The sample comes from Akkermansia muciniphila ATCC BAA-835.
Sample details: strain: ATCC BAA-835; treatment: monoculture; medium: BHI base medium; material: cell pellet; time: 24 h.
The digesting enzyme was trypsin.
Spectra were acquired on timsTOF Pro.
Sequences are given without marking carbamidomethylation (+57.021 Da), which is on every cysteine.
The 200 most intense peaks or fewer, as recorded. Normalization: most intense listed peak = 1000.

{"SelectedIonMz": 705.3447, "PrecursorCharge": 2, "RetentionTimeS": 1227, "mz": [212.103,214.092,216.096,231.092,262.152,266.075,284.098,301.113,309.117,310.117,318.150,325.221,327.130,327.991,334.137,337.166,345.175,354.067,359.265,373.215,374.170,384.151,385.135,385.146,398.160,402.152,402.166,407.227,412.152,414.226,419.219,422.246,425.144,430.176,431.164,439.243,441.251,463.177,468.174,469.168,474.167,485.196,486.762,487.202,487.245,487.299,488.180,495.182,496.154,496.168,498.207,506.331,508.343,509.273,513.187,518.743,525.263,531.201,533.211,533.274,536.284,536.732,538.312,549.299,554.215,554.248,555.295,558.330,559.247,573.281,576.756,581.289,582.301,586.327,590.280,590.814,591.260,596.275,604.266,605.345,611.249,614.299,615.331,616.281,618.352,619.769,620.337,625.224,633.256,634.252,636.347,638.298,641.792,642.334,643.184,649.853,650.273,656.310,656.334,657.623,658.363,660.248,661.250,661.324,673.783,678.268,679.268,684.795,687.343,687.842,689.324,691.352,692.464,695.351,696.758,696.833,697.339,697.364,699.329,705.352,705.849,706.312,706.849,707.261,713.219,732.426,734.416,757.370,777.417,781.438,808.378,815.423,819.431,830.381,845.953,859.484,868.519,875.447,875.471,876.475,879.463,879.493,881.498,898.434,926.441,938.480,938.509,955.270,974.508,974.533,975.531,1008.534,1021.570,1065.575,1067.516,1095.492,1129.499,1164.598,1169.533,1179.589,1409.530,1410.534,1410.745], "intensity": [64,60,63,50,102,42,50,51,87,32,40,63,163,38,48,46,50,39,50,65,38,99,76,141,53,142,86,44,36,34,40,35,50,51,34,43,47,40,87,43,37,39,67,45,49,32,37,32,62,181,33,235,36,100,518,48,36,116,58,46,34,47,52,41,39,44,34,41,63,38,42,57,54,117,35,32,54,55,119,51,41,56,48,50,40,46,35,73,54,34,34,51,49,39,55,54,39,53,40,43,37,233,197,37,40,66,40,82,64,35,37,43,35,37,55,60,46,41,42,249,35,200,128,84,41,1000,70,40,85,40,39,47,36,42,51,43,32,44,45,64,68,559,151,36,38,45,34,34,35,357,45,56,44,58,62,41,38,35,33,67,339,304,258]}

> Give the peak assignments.
732.43 y6; 879.49 y7; 513.19 b5-H2O; 705.35 prec++; 506.33 y4; 327.13 b3-H2O; 531.20 b5; 384.15 b4-H2O; 385.14 b4-NH3; 1179.59 y10; 678.27 b6; 696.83 prec-NH3++; 1008.53 y8; 301.11 int. NGE; 359.27 y3; 334.14 int. GEF; 697.34 prec-NH3++ isotope; 618.35 y5-NH3; 679.27 b6 isotope; 650.27 a6; 374.17 int. EFP; 705.85 prec++ isotope

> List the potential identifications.
  ETNGEFPEFLVK (90%)